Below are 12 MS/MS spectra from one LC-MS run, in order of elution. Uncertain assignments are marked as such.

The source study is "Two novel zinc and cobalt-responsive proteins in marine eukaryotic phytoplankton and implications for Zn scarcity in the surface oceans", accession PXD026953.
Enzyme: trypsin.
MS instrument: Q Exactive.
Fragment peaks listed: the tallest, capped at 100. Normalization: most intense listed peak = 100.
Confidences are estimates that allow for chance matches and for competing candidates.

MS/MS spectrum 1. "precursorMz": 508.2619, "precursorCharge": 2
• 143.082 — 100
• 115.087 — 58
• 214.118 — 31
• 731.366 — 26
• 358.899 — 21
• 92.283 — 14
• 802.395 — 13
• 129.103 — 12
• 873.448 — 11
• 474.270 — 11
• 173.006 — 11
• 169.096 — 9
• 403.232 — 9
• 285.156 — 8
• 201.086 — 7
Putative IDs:
1. AAAAEQAAANK (0.99)
Source protein: Uncharacterized protein (THAPSDRAFT_9394, B8CB74) | Location: 389-399
What each peak is: [(143.082, "b2"), (115.087, "a2"), (214.118, "b3"), (731.366, "y7"), (802.395, "y8"), (129.103, "y1-18"), (873.448, "y9"), (474.270, "y5"), (403.232, "y4"), (285.156, "b4"), (201.086, "internal AE")]

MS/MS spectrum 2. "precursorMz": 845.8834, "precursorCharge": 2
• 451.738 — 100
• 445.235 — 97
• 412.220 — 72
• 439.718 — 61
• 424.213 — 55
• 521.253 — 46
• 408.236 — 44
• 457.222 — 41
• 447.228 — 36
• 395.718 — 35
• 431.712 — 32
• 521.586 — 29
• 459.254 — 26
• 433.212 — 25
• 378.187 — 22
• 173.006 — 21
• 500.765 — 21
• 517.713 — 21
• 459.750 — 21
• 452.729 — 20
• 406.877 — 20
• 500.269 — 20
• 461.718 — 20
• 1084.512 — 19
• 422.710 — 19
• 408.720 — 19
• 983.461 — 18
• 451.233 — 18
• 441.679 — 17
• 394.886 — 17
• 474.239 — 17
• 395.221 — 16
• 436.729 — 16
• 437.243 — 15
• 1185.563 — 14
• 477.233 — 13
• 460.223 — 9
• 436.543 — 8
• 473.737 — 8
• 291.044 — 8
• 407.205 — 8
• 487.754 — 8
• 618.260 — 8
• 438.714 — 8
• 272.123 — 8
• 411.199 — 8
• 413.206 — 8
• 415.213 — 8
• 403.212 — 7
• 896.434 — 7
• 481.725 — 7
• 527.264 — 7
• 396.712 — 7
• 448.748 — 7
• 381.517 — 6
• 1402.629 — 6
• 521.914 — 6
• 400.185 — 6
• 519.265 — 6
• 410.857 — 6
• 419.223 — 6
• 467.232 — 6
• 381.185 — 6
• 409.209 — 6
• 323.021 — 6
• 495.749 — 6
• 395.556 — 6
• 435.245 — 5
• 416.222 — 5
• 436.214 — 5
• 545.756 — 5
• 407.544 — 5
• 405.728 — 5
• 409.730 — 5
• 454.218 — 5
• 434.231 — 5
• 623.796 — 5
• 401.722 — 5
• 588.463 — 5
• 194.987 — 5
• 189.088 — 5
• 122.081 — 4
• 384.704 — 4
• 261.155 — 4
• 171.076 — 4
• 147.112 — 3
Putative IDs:
1. TSTSETTSTSSSTATGGK (0.90)
Source protein: Proteasome activator PA28 C-terminal domain-containing protein (THAPSDRAFT_8968, B8CA04) | Location: 151-168
What each peak is: [(439.718, "y10-18^2"), (1084.512, "y12"), (983.461, "y11"), (1185.563, "y13"), (272.123, "b3-18"), (896.434, "y10"), (416.222, "y5-17"), (189.088, "b2"), (261.155, "y3"), (171.076, "b2-18"), (147.112, "y1")]

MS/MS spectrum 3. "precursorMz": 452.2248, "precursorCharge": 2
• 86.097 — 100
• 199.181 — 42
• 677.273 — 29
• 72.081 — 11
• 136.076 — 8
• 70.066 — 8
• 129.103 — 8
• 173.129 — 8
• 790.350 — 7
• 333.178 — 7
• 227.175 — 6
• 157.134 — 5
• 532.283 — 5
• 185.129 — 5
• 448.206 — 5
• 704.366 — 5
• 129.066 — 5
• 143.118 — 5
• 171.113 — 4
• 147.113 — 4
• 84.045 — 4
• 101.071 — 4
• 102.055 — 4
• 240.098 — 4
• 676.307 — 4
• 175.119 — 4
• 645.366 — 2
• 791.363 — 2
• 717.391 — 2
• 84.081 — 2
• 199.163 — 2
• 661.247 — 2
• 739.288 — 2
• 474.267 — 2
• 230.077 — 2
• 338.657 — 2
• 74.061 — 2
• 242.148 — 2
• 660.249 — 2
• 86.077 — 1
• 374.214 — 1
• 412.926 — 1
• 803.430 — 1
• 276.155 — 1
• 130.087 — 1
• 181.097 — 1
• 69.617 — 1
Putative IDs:
1. LINDDGEK (0.99)
Source protein: Uncharacterized protein (THAPSDRAFT_22483, B8C0M3) | Location: 1120-1127
What each peak is: [(86.097, "immonium L/I"), (199.181, "a2"), (677.273, "y6"), (129.103, "y1-18"), (790.350, "y7"), (333.178, "y3"), (227.175, "b2"), (448.206, "y4"), (147.113, "y1"), (84.045, "immonium E-18"), (102.055, "immonium E"), (84.081, "immonium K-17"), (230.077, "internal ND"), (660.249, "y6-17"), (276.155, "y2"), (130.087, "y1-17")]

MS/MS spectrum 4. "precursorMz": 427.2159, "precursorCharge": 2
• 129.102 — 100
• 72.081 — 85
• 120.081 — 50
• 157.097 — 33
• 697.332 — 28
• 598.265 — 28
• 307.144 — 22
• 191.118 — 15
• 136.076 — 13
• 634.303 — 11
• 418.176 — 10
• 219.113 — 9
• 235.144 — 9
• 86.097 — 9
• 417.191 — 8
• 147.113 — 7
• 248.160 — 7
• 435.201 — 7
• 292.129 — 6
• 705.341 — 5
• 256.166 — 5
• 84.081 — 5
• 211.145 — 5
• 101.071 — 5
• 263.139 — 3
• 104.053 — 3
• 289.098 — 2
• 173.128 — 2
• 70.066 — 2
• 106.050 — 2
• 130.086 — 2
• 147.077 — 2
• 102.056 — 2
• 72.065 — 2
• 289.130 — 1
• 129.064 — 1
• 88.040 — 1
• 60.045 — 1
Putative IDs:
1. GVVYQC[Carbamidomethyl]K (0.99)
Source protein: Chitin-binding type-3 domain-containing protein (THAPSDRAFT_bd1882, B8LEN2) | Location: 456-462
What each peak is: [(129.102, "a2"), (72.081, "immonium V"), (157.097, "b2"), (697.332, "y5"), (598.265, "y4"), (307.144, "y2"), (136.076, "immonium Y"), (418.176, "y3-17"), (235.144, "internal VY-28"), (417.191, "y3-18"), (147.113, "y1"), (435.201, "y3"), (292.129, "internal YQ"), (256.166, "b3"), (84.081, "immonium K-17"), (101.071, "immonium Q"), (263.139, "internal VY"), (289.098, "internal QC[Carbamidomethyl]"), (130.086, "y1-17")]

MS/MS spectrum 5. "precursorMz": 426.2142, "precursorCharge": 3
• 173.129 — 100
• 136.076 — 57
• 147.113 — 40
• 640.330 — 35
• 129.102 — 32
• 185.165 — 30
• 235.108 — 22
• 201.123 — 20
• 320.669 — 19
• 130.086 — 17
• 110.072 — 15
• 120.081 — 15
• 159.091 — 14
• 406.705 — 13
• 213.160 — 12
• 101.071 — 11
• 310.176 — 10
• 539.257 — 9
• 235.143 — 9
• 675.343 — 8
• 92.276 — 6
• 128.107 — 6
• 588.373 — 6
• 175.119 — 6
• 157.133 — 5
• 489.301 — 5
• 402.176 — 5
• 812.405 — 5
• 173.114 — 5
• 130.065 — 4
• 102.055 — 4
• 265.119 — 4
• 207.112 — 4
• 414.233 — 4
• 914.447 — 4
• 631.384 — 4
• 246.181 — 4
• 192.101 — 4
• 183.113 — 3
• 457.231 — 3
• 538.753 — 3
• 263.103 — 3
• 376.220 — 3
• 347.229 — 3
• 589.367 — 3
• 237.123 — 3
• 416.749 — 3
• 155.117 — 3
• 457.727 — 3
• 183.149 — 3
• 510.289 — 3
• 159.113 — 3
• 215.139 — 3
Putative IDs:
1. TVYTHNEWVK (0.99)
Source protein: Uncharacterized protein (THAPSDRAFT_4820, B8C0D9) | Location: 71-80
What each peak is: [(173.129, "a2"), (136.076, "immonium Y"), (147.113, "y1"), (129.102, "y1-18"), (201.123, "b2"), (130.086, "y1-17"), (110.072, "immonium H"), (159.091, "immonium W"), (406.705, "y6^2"), (675.343, "y5"), (402.176, "internal YTH"), (812.405, "y6"), (102.055, "immonium E"), (265.119, "internal YT"), (246.181, "y2"), (183.113, "b2-18"), (457.231, "y7^2"), (237.123, "internal YT-28")]

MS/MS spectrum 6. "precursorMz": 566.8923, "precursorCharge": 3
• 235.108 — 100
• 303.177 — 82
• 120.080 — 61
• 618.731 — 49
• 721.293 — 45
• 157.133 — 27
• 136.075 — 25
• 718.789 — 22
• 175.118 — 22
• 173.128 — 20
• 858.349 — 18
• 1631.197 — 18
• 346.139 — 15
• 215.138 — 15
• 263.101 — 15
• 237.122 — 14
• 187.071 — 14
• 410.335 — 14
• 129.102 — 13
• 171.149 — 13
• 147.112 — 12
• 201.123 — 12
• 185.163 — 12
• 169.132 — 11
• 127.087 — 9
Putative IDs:
1. DFTVSC[Carbamidomethyl]MHGDMDQR (0.90)
What each peak is: [(235.108, "a2"), (303.177, "y2"), (120.080, "immonium F"), (618.731, "y10^2"), (721.293, "y6"), (718.789, "y12^2"), (175.118, "y1"), (173.128, "internal TV-28"), (858.349, "y7"), (346.139, "b3-18"), (263.101, "b2"), (201.123, "internal TV")]

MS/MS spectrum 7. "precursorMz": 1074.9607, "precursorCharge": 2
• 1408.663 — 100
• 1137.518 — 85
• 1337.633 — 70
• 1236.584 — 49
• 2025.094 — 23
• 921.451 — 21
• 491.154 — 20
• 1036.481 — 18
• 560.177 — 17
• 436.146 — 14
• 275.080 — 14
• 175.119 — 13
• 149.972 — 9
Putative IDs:
1. C[Carbamidomethyl]GGTDSYATVTDANGEEVFR (0.90)
What each peak is: [(1408.663, "y13"), (1137.518, "y10"), (1337.633, "y12"), (1236.584, "y11"), (921.451, "y8"), (491.154, "b5"), (560.177, "b6-18"), (275.080, "b3"), (175.119, "y1")]

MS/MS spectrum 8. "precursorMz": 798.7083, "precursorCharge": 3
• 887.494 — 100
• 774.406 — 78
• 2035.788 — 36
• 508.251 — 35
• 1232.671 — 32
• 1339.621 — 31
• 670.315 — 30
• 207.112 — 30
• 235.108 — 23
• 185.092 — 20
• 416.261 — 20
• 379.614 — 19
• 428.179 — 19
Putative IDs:
1. AAHEVVM[Oxidation]DSVPSQDVTAYTAMR (0.60)
What each peak is: [(508.251, "b5"), (1339.621, "y12"), (670.315, "y12^2"), (428.179, "internal PSQD")]

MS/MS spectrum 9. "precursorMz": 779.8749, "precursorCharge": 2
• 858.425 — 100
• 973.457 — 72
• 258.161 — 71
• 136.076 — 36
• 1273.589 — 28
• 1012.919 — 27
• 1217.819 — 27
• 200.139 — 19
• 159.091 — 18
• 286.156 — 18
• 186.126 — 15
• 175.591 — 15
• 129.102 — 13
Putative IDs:
1. WVNSVDPNNMLNR (0.90)
Source protein: Uncharacterized protein (THAPSDRAFT_1953, B8BSE1) | Location: 64-76
What each peak is: [(858.425, "y7"), (973.457, "y8"), (258.161, "a2"), (1273.589, "y11"), (159.091, "immonium W"), (286.156, "b2")]

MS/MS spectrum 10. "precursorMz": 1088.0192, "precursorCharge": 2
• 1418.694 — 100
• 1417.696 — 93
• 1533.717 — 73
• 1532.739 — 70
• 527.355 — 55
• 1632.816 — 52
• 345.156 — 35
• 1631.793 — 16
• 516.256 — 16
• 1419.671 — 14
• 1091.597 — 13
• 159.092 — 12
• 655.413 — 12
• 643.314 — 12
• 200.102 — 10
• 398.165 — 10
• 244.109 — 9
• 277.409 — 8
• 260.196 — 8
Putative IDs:
1. AQTGWVDPNDASYDQPGLLK (0.90)
What each peak is: [(1418.694, "y13 13C"), (1417.696, "y13"), (1532.739, "y14"), (527.355, "y5"), (345.156, "internal TGW"), (1631.793, "y15"), (159.092, "immonium W"), (655.413, "y6"), (643.314, "b6"), (200.102, "b2"), (398.165, "internal PNDA"), (244.109, "internal GW"), (260.196, "y2")]

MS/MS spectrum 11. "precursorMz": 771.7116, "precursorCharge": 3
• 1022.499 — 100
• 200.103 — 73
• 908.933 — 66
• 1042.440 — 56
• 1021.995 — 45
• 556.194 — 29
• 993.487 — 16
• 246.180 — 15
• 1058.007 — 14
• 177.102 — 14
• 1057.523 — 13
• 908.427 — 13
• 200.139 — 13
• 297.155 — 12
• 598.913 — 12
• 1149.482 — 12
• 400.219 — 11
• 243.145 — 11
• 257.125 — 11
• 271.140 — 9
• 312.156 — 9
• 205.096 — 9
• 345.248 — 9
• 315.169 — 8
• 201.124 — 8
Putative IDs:
1. GAAAGGIC[Carbamidomethyl]C[Carbamidomethyl]SITHGALC[Carbamidomethyl]PVDVVK (0.90)
Source protein: Phosphate transport protein (PTP1, B8BVT0) | Location: 7-29
What each peak is: [(1022.499, "y19^2 13C"), (200.103, "b3"), (1021.995, "y19^2"), (993.487, "y18^2"), (246.180, "y2"), (1057.523, "y20^2"), (908.427, "y16^2"), (243.145, "a4"), (257.125, "internal AAGG"), (271.140, "b4"), (312.156, "internal PVD"), (345.248, "y3")]

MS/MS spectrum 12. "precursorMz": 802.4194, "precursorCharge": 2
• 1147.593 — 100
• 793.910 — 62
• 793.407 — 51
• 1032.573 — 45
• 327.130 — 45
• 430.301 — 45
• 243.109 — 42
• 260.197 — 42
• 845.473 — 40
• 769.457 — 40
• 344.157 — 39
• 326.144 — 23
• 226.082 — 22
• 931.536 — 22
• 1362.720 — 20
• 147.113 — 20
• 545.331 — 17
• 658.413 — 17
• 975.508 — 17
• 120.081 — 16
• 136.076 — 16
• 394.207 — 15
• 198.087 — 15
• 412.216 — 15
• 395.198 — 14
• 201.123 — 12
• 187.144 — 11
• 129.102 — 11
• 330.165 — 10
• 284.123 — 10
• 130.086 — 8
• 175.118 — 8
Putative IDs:
1. QNTIDTSWLDGIIK (0.99)
Source protein: Acetyl-coa carboxylase (ACC, B5YMF5) | Location: 587-600
What each peak is: [(1147.593, "y10"), (793.910, "p-17^2"), (793.407, "p-18^2"), (1032.573, "y9"), (327.130, "b3-17"), (430.301, "y4"), (243.109, "b2"), (260.197, "y2"), (344.157, "b3"), (326.144, "b3-18"), (226.082, "b2-17"), (931.536, "y8"), (147.113, "y1"), (545.331, "y5"), (658.413, "y6"), (129.102, "y1-18"), (330.165, "internal TID"), (130.086, "y1-17")]